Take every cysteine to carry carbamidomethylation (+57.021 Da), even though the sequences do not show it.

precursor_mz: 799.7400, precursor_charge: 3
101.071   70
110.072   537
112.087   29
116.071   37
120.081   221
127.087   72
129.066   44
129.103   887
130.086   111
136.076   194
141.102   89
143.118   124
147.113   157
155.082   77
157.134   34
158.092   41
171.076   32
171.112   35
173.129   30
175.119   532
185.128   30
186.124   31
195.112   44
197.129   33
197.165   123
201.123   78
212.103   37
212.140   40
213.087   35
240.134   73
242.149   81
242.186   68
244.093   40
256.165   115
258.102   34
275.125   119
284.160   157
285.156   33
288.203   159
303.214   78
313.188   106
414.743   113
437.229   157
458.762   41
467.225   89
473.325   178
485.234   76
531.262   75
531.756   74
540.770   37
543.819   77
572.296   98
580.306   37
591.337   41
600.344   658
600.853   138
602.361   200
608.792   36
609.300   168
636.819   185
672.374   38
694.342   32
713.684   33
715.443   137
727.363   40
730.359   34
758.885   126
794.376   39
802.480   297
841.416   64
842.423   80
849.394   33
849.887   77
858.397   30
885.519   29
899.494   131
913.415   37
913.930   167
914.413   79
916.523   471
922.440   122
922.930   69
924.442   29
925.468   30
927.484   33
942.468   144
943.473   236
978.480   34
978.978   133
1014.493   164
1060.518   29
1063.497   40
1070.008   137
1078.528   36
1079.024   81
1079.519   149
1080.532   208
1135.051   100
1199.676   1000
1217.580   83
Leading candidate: KIQALQQQ(deam)ADEAEDRAQGLQR
P(correct): 80%
Lower-ranked matches: KIQALQQ(deam)QADEAEDRAQGLQR [15%]
Protein match: Tropomyosin alpha-4 chain (TPM4, P67936); Protein's organism: Homo sapiens; Observed mass: 2396.198 Da
Identified fragments (best match):
175.119 y1
636.819 y11^2+
913.930 y16-17^2+
1014.493 y18^2+
1079.519 y19^2+ 13C2
1070.008 y19-17^2+
978.978 y17^2+
922.440 y16^2+
414.743 y7^2+
1135.051 y20^2+
572.296 y10^2+
1079.024 y19^2+ 13C
849.887 y15-17^2+
101.071 immonium Q
242.186 b2
158.092 y1-17
212.140 b4-18^2+
794.376 y14^2+
672.374 y6
913.415 y16-18^2+
1078.528 y19^2+
849.394 y15-18^2+
694.342 y12^2+
858.397 y15^2+
112.087 immonium R-17

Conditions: The biological material was derived from Homo sapiens. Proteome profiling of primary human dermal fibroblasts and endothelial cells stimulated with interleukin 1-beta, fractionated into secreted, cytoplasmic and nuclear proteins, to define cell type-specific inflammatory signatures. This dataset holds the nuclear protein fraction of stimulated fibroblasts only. Sample details: material: fibroblast cells; treatment: interleukin 1-beta; extract: nuclear protein fraction; method: data-dependent LC-MS/MS, Q Exactive, label-free. Enzyme used for proteolysis: trypsin. The peptide ions were fragmented by HCD.